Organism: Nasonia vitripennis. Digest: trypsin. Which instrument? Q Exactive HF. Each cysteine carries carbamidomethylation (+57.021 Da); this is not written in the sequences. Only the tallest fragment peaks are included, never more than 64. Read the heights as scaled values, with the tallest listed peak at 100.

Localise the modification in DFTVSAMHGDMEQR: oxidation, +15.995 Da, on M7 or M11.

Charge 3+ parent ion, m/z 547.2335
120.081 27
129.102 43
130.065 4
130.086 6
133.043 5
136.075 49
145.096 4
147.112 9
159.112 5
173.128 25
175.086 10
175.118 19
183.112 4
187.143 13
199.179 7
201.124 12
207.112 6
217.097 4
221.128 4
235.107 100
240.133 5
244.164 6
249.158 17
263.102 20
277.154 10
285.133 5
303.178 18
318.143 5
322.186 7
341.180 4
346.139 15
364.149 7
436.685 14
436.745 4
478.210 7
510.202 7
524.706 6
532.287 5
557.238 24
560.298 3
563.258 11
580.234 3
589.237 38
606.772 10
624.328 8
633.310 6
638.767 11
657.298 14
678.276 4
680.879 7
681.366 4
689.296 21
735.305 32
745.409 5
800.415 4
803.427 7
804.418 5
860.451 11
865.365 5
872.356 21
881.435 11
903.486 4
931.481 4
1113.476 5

Placement on M7 fits y7^2 at 436.685, y6 at 735.305 and y7 at 872.356; placement on M11 does not. The modification resides on M7; written in full, DFTVSAM(ox)HGDMEQR.

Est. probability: 99%
Assigned peaks: imm. F 120.081; internal TV-28 173.128; y1 175.118; internal TV-18 183.112; internal TV 201.124; a2 235.107; b2 263.102; y2 303.178; b3-18 346.139; b3 364.149; y7^2 436.685; y8^2 510.202; y10-64^2 557.238; y4 563.258; y10-18^2 580.234; y10^2 589.237; y11-64^2 606.772; y11^2 638.767; y12-64^2 657.298; y5 678.276; y12^2 689.296; y6 735.305; y7 872.356; y10-64 1113.476